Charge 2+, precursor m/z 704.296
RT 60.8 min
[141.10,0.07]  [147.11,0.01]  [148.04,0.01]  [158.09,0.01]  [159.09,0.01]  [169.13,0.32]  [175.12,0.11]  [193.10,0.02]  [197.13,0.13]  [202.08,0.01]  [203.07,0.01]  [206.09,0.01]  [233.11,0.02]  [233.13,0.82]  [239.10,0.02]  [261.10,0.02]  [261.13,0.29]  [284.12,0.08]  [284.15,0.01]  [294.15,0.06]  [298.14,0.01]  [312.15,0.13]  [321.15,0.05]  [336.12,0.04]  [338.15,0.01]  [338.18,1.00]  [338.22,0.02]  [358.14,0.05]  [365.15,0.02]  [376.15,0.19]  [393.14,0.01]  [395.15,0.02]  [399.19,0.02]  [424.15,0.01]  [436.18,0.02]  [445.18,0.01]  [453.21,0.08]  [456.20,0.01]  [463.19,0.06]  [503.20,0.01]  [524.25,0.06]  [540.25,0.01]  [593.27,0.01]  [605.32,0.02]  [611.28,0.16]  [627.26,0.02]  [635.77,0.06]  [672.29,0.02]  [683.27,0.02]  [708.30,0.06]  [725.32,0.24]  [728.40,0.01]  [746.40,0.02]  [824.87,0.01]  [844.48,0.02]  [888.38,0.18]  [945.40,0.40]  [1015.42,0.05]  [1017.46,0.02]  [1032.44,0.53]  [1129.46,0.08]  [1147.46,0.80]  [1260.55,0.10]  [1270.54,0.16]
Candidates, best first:
1. M[+15.9949]LDSGYNSADYR [99%]
Modifications: oxidation on M1 | Theoretical neutral mass: 1406.5772 Da | Intensity explained: 83% | Backbone bonds with an ion: 11 of 11 | From protein: Uncharacterized protein (Bd2212, Q6ML11)
Fragment assignments:
[141.10,0.07][unassigned]  [147.11,0.01][unassigned]  [148.04,0.01][unassigned]  [158.09,0.01][y1-NH3]  [159.09,0.01][unassigned]  [169.13,0.32][unassigned]  [175.12,0.11][y1]  [193.10,0.02][unassigned]  [197.13,0.13][b2-CH4SO]  [202.08,0.01][NS internal]  [203.07,0.01][DS internal]  [206.09,0.01][unassigned]  [233.11,0.02][unassigned]  [233.13,0.82][a2]  [239.10,0.02][unassigned]  [261.10,0.02][unassigned]  [261.13,0.29][b2]  [284.12,0.08][unassigned]  [284.15,0.01][unassigned]  [294.15,0.06][unassigned]  [298.14,0.01][unassigned]  [312.15,0.13][b3-CH4SO]  [321.15,0.05][y2-NH3]  [336.12,0.04][unassigned]  [338.15,0.01][unassigned]  [338.18,1.00][y2]  [338.22,0.02][unassigned]  [358.14,0.05][b3-H2O]  [365.15,0.02][YNS internal]  [376.15,0.19][b3]  [393.14,0.01][unassigned]  [395.15,0.02][unassigned]  [399.19,0.02][b4-CH4SO]  [424.15,0.01][unassigned]  [436.18,0.02][y3-NH3]  [445.18,0.01][b4-H2O]  [453.21,0.08][y3]  [456.20,0.01][b5-CH4SO]  [463.19,0.06][b4]  [503.20,0.01][unassigned]  [524.25,0.06][y4]  [540.25,0.01][unassigned]  [593.27,0.01][unassigned]  [605.32,0.02][unassigned]  [611.28,0.16][y5]  [627.26,0.02][unassigned]  [635.77,0.06][unassigned]  [672.29,0.02][parent-CH4SO++]  [683.27,0.02][b6]  [708.30,0.06][y6-NH3]  [725.32,0.24][y6]  [728.40,0.01][unassigned]  [746.40,0.02][unassigned]  [824.87,0.01][unassigned]  [844.48,0.02][unassigned]  [888.38,0.18][y7]  [945.40,0.40][y8]  [1015.42,0.05][y9-NH3]  [1017.46,0.02][unassigned]  [1032.44,0.53][y9]  [1129.46,0.08][y10-H2O]  [1147.46,0.80][y10]  [1260.55,0.10][y11]  [1270.54,0.16][unassigned]

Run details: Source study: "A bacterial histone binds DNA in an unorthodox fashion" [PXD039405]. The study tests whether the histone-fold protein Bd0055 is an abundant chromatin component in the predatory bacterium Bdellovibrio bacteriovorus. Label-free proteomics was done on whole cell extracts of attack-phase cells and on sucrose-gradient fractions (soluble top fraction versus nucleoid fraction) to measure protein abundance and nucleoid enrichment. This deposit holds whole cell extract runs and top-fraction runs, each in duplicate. Sample details: organism: Bdellovibrio bacteriovorus; material: cells; extract: whole cell extract; method: Q Exactive, HCD, 120 min gradient. For digestion, trypsin was used. Spectra were acquired by HCD fragmentation.